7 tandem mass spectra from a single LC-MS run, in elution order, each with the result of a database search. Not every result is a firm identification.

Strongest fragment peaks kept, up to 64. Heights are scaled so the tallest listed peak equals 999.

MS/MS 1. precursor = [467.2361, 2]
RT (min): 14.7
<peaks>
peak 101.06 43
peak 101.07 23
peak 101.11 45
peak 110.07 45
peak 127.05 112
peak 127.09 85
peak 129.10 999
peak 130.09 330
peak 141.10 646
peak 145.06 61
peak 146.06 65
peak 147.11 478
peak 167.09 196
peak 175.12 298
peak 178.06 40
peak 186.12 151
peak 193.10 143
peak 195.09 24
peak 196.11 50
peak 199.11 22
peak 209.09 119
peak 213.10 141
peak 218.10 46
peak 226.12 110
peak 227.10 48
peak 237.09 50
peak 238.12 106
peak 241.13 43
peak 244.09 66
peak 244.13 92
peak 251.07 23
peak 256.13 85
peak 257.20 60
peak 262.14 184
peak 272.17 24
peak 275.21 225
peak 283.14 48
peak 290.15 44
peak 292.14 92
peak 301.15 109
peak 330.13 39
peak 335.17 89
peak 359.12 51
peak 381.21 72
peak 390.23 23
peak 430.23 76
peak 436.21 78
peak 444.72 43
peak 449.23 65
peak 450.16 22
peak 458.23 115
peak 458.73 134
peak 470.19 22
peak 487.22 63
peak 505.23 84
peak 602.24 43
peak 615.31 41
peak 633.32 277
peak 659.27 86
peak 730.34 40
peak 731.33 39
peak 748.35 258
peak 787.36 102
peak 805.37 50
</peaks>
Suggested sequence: [Carbamidomethyl]-KDKNEDK (leaning)
What each peak is: 129.10 y1-H2O | 147.11 y1 | 130.09 y1-NH3 | 633.32 y5 | 748.35 y6 | 262.14 y2 | 186.12 b1 | 458.73 precursor-NH3^2+ | 458.23 precursor-H2O^2+ | 301.15 b2 | 787.36 b6 | 244.13 y2-H2O | 505.23 y4 | 487.22 y4-H2O | 359.12 int(NED) | 283.14 b2-H2O | 101.11 imm. K | 615.31 y5-H2O | 730.34 y6-H2O

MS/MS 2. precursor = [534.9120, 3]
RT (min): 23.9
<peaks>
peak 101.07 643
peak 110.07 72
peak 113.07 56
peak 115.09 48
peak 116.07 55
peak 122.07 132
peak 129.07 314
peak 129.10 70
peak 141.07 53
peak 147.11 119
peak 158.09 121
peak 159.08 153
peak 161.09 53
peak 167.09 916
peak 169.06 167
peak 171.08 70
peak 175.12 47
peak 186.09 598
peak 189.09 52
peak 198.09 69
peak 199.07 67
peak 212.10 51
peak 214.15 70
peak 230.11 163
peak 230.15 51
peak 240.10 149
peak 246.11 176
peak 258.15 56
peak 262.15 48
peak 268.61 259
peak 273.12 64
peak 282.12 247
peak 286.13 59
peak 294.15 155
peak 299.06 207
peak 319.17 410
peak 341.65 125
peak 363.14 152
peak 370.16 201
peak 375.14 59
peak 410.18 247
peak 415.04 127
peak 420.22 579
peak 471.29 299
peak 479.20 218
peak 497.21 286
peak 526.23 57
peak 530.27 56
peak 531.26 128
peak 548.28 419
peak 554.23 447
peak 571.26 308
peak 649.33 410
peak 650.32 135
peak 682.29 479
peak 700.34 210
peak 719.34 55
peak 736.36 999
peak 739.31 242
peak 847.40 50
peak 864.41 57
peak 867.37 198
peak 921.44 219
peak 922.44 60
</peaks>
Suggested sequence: [Carbamidomethyl]-HSQSGQGQSTQTGSR (tentative); H[Carbamidomethyl]SQSGQGQSTQTGSR (doubtful)
What each peak is (top candidate): 736.36 y7 | 167.09 a1 | 101.07 imm. Q | 186.09 int(GQ) | 420.22 y4 | 682.29 b6 | 554.23 b5 | 548.28 y5 | 319.17 y3 | 649.33 y6 | 497.21 b4 | 268.61 b5-H2O^2+ | 282.12 b2 | 410.18 b3 | 739.31 b7 | 921.44 y9 | 479.20 b4-H2O | 370.16 b7^2+ | 867.37 b8 | 246.11 int(TGS) | 230.11 int(TQ) | 159.08 int(TG) | 240.10 b4-H2O^2+ | 531.26 y5-NH3 | 341.65 b6^2+ | 158.09 y1-NH3 | 110.07 imm. H | 171.08 int(ST-H2O) | 273.12 int(QSG) | 530.27 y5-H2O | 719.34 y7-NH3 | 141.07 int(TG-H2O) | 161.09 int(ST-CO) | 189.09 int(ST) | 212.10 int(TQ-H2O) | 847.40 y8-NH3 | 262.15 y2 | 175.12 y1

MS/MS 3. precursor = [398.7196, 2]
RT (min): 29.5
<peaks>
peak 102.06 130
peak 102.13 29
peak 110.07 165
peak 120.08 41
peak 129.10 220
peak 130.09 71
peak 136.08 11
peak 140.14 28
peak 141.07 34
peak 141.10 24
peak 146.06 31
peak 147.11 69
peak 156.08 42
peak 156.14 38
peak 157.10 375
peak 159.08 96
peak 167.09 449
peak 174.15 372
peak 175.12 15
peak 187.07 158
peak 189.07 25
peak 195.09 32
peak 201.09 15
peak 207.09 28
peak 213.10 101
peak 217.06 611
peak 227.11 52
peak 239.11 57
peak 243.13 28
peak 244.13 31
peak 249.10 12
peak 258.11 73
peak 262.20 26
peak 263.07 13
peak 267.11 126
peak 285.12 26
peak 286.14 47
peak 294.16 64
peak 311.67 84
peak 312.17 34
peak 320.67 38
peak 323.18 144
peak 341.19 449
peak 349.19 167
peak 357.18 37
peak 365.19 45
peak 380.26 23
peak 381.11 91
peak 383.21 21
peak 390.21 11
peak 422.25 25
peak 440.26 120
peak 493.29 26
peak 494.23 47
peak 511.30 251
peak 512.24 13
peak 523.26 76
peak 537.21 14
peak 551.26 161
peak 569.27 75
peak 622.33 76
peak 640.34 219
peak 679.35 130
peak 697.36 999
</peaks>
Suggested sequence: VGEAVH[Carbamidomethyl]K (fairly confident)
What each peak is: 697.36 y6 | 341.19 y2 | 157.10 b2 | 511.30 y4 | 129.10 a2 | 640.34 y5 | 349.19 y6^2+ | 110.07 imm. H | 187.07 int(GE) | 323.18 y2-H2O | 679.35 y6-H2O | 102.06 imm. E | 440.26 y3 | 159.08 int(GE-CO) | 311.67 y5-H2O^2+ | 622.33 y5-H2O | 258.11 int(GEA) | 130.09 y1-NH3 | 147.11 y1 | 294.16 int(VH[Carbamidomethyl]) | 494.23 int(EAVH[Carbamidomethyl]) | 286.14 b3 | 365.19 int(AVH[Carbamidomethyl]) | 320.67 y5^2+ | 357.18 b4 | 493.29 y4-H2O | 422.25 y3-H2O | 201.09 int(EA)

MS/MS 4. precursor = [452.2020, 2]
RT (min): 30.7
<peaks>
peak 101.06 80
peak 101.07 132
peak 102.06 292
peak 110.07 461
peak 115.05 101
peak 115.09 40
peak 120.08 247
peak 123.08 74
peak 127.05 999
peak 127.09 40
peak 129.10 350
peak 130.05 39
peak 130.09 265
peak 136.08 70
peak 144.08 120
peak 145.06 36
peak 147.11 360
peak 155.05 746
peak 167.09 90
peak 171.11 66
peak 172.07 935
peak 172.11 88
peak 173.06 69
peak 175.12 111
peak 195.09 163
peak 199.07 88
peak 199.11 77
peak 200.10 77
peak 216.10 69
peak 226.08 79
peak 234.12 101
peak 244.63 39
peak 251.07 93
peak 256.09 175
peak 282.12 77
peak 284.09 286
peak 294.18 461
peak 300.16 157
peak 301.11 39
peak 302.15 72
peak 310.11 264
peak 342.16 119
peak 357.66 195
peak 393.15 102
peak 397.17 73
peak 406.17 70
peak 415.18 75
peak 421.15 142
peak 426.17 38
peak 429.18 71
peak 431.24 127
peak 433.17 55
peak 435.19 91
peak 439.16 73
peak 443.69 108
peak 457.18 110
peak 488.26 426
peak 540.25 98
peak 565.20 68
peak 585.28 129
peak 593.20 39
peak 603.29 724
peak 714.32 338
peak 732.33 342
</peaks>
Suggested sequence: GNEN[Deamidated]GHFK (confident)
What each peak is: 172.07 b2 | 155.05 b2-NH3 | 603.29 y5 | 110.07 imm. H | 294.18 y2 | 488.26 y4 | 147.11 y1 | 129.10 y1-H2O | 732.33 y6 | 714.32 y6-H2O | 102.06 imm. E | 284.09 b3-NH3 | 130.09 y1-NH3 | 310.11 int(N[Deamidated]GH) | 120.08 imm. F | 357.66 y6-H2O^2+ | 195.09 int(GH) | 431.24 y3 | 144.08 a2 | 342.16 int(GHF) | 457.18 int(N[Deamidated]GHF) | 443.69 precursor-NH3^2+ | 167.09 int(GH-CO) | 415.18 y7-NH3^2+ | 439.16 int(EN[Deamidated]GH) | 302.15 y5^2+ | 173.06 int(N[Deamidated]G) | 301.11 b3 | 593.20 b6-NH3 | 244.63 y4^2+ | 145.06 int(N[Deamidated]G-CO)

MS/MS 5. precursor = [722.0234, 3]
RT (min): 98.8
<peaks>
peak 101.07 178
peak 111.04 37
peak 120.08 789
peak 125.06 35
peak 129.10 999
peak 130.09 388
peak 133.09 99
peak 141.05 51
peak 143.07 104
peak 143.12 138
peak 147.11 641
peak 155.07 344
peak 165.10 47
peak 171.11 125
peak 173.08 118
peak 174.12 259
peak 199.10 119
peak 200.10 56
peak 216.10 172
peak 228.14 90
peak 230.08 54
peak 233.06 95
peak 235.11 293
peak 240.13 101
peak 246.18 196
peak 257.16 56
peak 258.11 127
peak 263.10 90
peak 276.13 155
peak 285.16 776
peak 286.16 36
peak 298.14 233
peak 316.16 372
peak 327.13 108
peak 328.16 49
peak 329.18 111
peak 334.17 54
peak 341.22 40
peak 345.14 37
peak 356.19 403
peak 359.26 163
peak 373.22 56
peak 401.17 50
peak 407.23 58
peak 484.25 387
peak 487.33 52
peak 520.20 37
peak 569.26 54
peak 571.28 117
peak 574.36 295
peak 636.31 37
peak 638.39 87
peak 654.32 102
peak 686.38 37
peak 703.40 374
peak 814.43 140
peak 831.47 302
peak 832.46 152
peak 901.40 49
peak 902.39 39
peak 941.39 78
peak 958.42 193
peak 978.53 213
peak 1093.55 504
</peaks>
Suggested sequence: [Carbamidomethyl]-VQAQSTNDGLDFQESQLVK (leaning)
What each peak is: 129.10 a1 | 120.08 imm. F | 285.16 b2 | 147.11 y1 | 1093.55 y9 | 356.19 b3 | 130.09 y1-NH3 | 484.25 b4 | 703.40 y6 | 574.36 y5 | 235.11 int(DF-CO) | 978.53 y8 | 246.18 y2 | 958.42 b9 | 101.07 imm. Q | 216.10 int(QS) | 359.26 y3 | 276.13 int(FQ) | 814.43 y7-NH3 | 143.12 int(GL-CO) | 258.11 int(QE) | 171.11 int(GL) | 571.28 b5 | 329.18 int(SQL) | 327.13 int(QES-H2O) | 654.32 b6-H2O | 263.10 int(DF) | 941.39 b9-NH3 | 407.23 y7-H2O^2+ | 257.16 a2 | 200.10 int(QA) | 230.08 int(ND) | 487.33 y4 | 401.17 int(DGLD) | 328.16 int(QAQ) | 901.40 b8 | 341.22 int(QLV) | 686.38 y6-NH3 | 520.20 int(DFQE) | 345.14 int(QES)

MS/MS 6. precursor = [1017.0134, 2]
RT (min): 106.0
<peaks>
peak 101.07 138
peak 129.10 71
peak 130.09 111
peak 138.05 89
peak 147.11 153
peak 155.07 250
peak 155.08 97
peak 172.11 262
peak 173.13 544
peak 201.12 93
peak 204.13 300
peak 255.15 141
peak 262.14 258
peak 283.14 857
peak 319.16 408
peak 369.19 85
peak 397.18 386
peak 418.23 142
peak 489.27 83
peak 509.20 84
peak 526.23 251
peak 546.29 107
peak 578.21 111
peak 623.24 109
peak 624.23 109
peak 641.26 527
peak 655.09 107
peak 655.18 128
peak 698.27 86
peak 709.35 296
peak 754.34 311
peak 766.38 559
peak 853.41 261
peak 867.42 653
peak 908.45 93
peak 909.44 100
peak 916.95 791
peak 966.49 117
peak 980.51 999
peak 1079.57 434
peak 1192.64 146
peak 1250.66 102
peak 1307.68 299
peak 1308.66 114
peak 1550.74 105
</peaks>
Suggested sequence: SLPGQNEDLVLTGYQVD[Carbamidomethyl]K (leaning)
What each peak is: 980.51 y8 | 283.14 int(PGQ) | 916.95 y16^2+ | 867.42 y7 | 766.38 y6 | 173.13 a2 | 1079.57 y9 | 319.16 y2 | 397.18 int(PGQN) | 1307.68 y11 | 709.35 y5 | 526.23 int(PGQNE) | 147.11 y1 | 1192.64 y10 | 418.23 y3 | 101.07 imm. Q | 130.09 y1-NH3 | 546.29 y4 | 1550.74 y13 | 155.08 int(PG) | 201.12 b2 | 908.45 y16-NH3^2+ | 129.10 y1-H2O

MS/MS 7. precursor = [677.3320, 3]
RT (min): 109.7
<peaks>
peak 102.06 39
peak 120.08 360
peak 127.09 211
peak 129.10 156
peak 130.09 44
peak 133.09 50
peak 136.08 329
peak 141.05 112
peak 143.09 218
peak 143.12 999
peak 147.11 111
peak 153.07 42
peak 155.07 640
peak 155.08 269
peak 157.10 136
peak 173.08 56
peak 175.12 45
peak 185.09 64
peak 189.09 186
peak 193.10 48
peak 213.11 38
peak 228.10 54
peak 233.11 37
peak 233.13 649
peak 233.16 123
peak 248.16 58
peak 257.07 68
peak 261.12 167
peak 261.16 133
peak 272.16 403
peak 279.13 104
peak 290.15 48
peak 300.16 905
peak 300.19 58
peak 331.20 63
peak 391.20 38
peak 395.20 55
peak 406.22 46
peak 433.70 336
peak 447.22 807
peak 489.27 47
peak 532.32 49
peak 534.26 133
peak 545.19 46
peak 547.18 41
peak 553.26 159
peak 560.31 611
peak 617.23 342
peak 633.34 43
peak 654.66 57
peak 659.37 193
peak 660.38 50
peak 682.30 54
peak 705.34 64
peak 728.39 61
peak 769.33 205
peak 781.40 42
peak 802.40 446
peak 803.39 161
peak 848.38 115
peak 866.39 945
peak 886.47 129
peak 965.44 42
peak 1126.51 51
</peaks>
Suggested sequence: [Carbamidomethyl]-LEFIVSTGPYPSESAM[Oxidation]TK (leaning)
What each peak is: 143.12 a1 | 866.39 y8 | 300.16 b2 | 447.22 b3 | 233.13 int(PY-CO) | 560.31 b4 | 802.40 y8-CH4SO | 272.16 a2 | 120.08 imm. F | 433.70 y8^2+ | 136.08 imm. Y | 155.08 int(GP) | 127.09 int(GP-CO) | 769.33 y7 | 659.37 b5 | 261.12 int(PY) | 553.26 y5 | 129.10 y1-H2O | 157.10 int(PS-CO) | 261.16 int(FI) | 886.47 b8-H2O | 233.16 int(FI-CO) | 848.38 y8-H2O | 147.11 y1 | 705.34 y7-CH4SO | 185.09 int(PS) | 331.20 y3-CH4SO | 300.19 int(IVS) | 248.16 y2 | 395.20 y3 | 682.30 y6 | 1126.51 y10 | 532.32 a4 | 489.27 y5-CH4SO | 130.09 y1-NH3 | 102.06 imm. E

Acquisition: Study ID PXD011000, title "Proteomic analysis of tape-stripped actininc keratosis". organism=Homo sapiens. The study evaluates tape stripping of the stratum corneum as a non-invasive way to profile the skin proteome in actinic keratosis. Tape strips from lesional and normal skin of five patients were analysed by label-free LC-MS/MS, each in two technical replicate injections. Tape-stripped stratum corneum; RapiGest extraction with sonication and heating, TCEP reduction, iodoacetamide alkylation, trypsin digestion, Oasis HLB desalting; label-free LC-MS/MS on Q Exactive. Conditions of this sample: material: skin stratum corneum (tape strip); clinical group: actinic keratosis lesion. Peptides were produced with trypsin as the protease. Fragmentation: HCD; instrument: Q Exactive.